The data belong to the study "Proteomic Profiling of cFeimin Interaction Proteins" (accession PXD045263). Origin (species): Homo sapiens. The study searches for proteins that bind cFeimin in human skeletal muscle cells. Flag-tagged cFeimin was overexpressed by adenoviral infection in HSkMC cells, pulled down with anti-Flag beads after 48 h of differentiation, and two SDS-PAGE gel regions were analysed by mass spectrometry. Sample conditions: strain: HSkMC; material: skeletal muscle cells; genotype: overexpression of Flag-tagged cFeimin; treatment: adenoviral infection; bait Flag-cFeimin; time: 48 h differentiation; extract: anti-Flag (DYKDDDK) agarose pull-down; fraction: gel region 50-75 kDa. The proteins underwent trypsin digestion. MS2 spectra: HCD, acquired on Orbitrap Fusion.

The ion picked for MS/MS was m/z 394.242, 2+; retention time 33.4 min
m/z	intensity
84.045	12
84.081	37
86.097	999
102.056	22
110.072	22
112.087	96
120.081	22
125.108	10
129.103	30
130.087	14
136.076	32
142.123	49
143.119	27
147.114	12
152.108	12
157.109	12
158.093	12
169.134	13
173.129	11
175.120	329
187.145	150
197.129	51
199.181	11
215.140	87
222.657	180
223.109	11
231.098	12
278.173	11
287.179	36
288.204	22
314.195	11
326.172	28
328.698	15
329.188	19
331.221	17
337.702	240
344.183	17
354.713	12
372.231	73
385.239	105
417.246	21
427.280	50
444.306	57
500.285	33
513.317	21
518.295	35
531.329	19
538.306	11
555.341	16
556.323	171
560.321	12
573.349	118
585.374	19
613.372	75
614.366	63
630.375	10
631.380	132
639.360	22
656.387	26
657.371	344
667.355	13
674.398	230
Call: unidentified
Neutral mass: 786.469 Da